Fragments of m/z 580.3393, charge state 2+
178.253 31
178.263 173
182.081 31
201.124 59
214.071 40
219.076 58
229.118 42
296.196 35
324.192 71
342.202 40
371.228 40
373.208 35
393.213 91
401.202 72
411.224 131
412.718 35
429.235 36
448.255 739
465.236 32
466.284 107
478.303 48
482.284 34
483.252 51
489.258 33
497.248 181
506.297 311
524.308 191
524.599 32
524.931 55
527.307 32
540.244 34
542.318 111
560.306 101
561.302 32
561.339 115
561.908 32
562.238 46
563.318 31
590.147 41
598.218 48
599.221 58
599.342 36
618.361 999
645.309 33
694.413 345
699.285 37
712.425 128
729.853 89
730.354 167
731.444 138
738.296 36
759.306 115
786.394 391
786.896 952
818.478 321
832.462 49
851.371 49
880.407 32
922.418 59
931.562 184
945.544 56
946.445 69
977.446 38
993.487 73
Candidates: {"EVISLGLPFGK": "secure, 99%"}
Modified residues: none
Calculated monoisotopic mass: 1158.6649 Da
Error: -0.7 ppm
Organism: Homo sapiens
Observed mass: 1158.664 Da
Order not shown by the fragments: E1-V2, P8-K11
Peak assignments: y4 (448.255), y5 (561.339), y6 (618.361), y7 (731.444), y8 (818.478), y9 (931.562), y9^2 (466.284), b2 (229.118), b3 (342.202), b4 (429.235), b5 (542.318), b6 (599.342), b7 (712.425), b3-H2O (324.192), b4-H2O (411.224), b5-H2O (524.308), b7-H2O (694.413), a2 (201.124), int ISLG (371.228)

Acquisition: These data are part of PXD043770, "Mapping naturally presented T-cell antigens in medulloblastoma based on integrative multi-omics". Sample origin: Homo sapiens. Conditions of this sample: material: brain tumor tissue; clinical group: medulloblastoma; extract: HLA class I immunoprecipitation (W6/32). The peptides were not produced by a protease digestion step. Acquisition: CID on Orbitrap Fusion Lumos.